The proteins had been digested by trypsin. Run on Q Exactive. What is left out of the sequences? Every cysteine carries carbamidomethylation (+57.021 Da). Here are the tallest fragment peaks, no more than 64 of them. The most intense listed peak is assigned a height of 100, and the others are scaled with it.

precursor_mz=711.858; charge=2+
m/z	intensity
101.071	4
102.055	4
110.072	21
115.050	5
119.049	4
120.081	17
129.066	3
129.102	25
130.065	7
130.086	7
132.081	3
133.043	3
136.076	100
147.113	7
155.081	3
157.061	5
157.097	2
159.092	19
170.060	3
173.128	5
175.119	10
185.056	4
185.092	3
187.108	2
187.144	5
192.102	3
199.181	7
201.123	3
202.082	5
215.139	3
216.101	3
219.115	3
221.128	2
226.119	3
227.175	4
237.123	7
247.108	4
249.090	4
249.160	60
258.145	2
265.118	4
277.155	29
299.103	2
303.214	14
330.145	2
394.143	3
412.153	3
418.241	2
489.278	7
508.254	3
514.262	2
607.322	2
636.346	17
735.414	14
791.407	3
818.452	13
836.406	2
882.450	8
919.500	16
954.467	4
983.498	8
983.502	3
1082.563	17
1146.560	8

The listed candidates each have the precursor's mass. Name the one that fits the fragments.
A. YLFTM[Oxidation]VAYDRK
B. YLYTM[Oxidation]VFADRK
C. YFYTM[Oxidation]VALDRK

Candidate B, YLYTM[Oxidation]VFADRK. Counting the matched b and y ions gives 5 for A, 10 for B and 3 for C.

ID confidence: 99%
Peak identities: 120.081 imm. F, 129.102 y1-H2O, 130.086 y1-NH3, 136.076 imm. Y, 147.113 y1, 219.115 int FA, 237.123 int YT-CO, 247.108 int YT-H2O, 249.090 int TM[Oxidation], 249.160 a2, 265.118 int YT, 277.155 b2, 303.214 y2, 394.143 int YTM[Oxidation]-H2O, 412.153 int YTM[Oxidation], 418.241 y3, 489.278 y4, 636.346 y5, 735.414 y6, 818.452 y7-CH4SO, 882.450 y7, 919.500 y8-CH4SO, 983.498 y8, 1082.563 y9-CH4SO, 1146.560 y9